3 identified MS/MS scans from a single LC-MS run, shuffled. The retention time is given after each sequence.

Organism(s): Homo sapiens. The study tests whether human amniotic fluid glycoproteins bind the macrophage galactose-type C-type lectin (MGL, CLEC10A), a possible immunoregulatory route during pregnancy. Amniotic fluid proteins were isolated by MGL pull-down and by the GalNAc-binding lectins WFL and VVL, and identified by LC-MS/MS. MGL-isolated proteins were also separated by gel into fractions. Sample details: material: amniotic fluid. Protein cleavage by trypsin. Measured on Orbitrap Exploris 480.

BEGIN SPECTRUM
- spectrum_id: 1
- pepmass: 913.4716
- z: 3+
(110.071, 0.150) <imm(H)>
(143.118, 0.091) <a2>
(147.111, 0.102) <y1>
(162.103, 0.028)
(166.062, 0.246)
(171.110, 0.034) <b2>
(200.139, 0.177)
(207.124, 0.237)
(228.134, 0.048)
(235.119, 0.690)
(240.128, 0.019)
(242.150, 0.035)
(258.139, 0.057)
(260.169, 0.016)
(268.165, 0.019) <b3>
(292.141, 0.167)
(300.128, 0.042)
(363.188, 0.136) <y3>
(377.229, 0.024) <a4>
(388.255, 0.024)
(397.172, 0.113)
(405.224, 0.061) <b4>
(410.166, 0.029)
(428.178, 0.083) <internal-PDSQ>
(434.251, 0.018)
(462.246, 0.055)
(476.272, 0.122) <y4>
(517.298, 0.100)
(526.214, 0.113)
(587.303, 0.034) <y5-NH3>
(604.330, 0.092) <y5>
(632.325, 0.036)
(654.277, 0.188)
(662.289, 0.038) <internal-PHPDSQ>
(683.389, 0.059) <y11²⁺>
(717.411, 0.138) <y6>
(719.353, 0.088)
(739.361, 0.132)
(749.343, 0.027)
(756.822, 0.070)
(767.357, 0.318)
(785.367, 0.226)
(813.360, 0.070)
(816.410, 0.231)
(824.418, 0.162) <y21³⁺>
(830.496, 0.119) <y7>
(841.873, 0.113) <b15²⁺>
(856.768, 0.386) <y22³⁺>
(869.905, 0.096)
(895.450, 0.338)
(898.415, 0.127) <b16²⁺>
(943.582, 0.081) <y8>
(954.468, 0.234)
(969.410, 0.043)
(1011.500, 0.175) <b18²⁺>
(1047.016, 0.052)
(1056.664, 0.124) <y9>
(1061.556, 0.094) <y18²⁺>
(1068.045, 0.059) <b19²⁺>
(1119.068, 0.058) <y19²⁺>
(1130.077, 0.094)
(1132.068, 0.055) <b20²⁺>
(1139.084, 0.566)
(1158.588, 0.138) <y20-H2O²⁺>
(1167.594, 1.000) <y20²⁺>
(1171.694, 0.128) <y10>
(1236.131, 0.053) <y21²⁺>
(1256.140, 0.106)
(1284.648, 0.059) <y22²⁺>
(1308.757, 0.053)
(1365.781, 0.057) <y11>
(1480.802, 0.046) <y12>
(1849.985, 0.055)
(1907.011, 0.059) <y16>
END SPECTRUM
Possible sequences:
* AVPHPDSQPDTIDH[Carbamidomethyl]DLLLLQLSEK [90%]
Retention time: 30.4 min

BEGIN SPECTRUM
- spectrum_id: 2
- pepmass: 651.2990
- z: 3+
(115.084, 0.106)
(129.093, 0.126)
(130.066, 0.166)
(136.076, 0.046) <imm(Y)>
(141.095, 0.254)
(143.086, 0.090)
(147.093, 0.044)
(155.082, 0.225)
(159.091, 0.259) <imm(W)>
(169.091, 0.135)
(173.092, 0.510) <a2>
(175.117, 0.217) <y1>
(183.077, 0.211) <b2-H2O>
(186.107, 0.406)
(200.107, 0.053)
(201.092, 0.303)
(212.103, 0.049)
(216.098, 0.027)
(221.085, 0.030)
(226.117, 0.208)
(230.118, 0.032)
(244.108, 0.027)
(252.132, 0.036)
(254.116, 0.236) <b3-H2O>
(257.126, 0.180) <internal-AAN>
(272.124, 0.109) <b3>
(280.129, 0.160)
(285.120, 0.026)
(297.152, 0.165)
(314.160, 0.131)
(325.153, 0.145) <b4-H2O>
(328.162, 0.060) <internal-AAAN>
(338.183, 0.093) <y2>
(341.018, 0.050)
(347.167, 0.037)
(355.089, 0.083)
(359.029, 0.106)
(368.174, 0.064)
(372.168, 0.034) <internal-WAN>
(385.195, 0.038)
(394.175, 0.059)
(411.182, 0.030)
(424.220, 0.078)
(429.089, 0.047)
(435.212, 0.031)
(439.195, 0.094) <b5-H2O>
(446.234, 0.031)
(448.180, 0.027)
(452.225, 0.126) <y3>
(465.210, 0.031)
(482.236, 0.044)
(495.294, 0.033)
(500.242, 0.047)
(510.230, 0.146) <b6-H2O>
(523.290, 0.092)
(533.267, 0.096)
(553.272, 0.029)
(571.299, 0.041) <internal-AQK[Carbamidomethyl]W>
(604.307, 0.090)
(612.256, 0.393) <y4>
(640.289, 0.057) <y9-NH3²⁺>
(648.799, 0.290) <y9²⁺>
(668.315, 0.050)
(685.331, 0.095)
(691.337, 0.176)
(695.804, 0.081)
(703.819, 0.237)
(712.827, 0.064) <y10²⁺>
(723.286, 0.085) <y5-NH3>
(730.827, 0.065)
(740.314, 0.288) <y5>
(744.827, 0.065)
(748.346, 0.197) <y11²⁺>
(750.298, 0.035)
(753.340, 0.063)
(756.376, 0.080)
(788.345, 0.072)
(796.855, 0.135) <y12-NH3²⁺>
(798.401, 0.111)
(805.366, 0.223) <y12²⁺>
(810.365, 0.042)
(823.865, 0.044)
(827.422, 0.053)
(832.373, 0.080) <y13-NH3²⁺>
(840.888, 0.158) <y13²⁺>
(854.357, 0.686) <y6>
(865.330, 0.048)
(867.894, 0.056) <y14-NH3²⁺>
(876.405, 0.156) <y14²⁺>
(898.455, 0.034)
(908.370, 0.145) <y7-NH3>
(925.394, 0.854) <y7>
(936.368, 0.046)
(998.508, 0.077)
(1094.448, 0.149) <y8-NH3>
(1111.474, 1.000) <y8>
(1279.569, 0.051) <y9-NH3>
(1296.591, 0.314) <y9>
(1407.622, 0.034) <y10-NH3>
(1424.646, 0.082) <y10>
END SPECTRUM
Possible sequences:
* EAAANAQK[Carbamidomethyl]WANQC[Carbamidomethyl]NYR [90%]
Retention time: 12.9 min

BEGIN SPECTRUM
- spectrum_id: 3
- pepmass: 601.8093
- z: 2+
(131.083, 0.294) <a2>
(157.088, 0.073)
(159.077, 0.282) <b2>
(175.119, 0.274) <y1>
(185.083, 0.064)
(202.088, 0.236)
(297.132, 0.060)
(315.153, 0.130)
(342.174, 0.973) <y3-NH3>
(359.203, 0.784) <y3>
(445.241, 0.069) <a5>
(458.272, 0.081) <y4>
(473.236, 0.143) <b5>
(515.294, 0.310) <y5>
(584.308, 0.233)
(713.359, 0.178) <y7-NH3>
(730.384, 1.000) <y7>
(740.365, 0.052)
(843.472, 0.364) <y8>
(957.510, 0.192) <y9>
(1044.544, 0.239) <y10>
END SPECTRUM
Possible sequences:
* SASNLQSGVPSR [99%]
Retention time: 10.4 min